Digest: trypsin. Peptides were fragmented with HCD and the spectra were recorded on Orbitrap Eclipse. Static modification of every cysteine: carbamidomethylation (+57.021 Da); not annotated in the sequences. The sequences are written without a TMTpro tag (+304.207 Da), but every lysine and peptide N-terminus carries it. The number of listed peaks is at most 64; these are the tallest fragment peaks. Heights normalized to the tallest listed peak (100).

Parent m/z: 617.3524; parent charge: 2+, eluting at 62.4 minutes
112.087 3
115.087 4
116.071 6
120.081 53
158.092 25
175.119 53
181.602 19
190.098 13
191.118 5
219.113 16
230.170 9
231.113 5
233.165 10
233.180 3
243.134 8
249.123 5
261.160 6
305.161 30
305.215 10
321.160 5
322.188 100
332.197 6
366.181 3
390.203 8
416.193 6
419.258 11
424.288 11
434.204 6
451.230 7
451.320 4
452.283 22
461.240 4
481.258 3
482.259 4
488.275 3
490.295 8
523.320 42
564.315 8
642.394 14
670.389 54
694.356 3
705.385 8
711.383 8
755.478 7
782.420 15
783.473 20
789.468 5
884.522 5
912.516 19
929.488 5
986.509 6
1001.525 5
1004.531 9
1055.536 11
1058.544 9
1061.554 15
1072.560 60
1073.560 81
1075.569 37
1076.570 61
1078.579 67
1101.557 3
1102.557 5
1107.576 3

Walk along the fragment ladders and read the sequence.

Precursor m/z 617.3524, charge 2+, neutral mass 1232.690 Da.

y ladder from the C-terminus, baseline water + proton = 19.018:
y1 175.119: +156.101 = R
y2 322.188: +147.069 = F
y3 451.230: +129.042 = E
y4 564.315: +113.085 = L/I
y5 711.383: +147.068 = F
y6 782.420: +71.037 = A
Taking the last y ion from MH+ leaves 451.28 = F with the terminal +304.21

Starting from a proton (1.007), the b series reads from the N-terminus:
b1 452.283: +451.276 = F with the terminal +304.21
b2 523.320: +71.037 = A
b3 670.389: +147.069 = F
b4 783.473: +113.084 = L/I
b5 912.516: +129.043 = E
From: last b ion; to: whole peptide (MH+ - H2O); difference: 303.17 = a gap (could be F + R, in either order)

The matching peptide is FAFLEFR; 1232.688 Da is its calculated mass. Caveat: nothing in these steps tells L from I.

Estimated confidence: firm, 99%
Fragment assignments: 112.087 immonium R-NH3 | 120.081 immonium F | 158.092 y1-NH3 | 175.119 y1 | 191.118 internal-AF-CO | 219.113 internal-AF | 233.165 internal-FL-CO | 243.134 internal-LE | 261.160 internal-FL | 305.161 y2-NH3 | 305.215 whole tag | 322.188 y2 | 332.197 internal-AFL | 390.203 internal-FLE | 424.288 a1 | 434.204 y3-NH3 | 451.230 y3 | 452.283 b1 | 461.240 internal-AFLE | 523.320 b2 | 564.315 y4 | 642.394 a3 | 670.389 b3 | 694.356 y5-NH3 | 711.383 y5 | 755.478 a4 | 782.420 y6 | 783.473 b4 | 884.522 a5 | 912.516 b5